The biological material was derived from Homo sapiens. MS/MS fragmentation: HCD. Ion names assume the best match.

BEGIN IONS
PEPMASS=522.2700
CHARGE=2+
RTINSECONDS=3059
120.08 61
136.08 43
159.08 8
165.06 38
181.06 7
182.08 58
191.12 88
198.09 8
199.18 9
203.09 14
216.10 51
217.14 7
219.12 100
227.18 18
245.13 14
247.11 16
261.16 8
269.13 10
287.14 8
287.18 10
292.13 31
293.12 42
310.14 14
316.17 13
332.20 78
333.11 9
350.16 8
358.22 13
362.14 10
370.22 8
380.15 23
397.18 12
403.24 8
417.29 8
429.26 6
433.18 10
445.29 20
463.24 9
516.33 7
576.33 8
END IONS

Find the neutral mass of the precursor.
A neutral mass of 1042.525 Da follows from (m/z − 1.00728) × 2.

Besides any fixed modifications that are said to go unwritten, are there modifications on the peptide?
None to report.

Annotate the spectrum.
120.08 is immonium F, 136.08 is immonium Y, 159.08 is internal-AS, 182.08 is y1, 191.12 is a2, 198.09 is internal-SQ-H2O, 199.18 is internal-LL-CO, 203.09 is internal-MA, 216.10 is internal-SQ, 217.14 is internal-LM-CO, 219.12 is b2, 227.18 is internal-LL, 245.13 is internal-LM, 261.16 is internal-FL, 269.13 is internal-ASQ-H2O, 287.14 is internal-ASQ, 292.13 is y2-H2O, 293.12 is y2-NH3, 310.14 is y2, 316.17 is internal-LMA, 332.20 is b3, 358.22 is internal-LLM, 380.15 is y3-NH3, 397.18 is y3, 417.29 is a4, 429.26 is internal-LLMA, 445.29 is b4, 576.33 is b5

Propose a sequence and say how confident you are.
1. AFLLMASQY (0.99)

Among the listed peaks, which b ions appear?
b2, b3, b4 and b5.

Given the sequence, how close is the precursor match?
m/z (calc) = 522.2652; error = +9.3 ppm.

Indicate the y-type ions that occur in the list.
y1, y2 and y3.

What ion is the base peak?
m/z 219.12: b2, the first 2 residues (AF), charge 1+.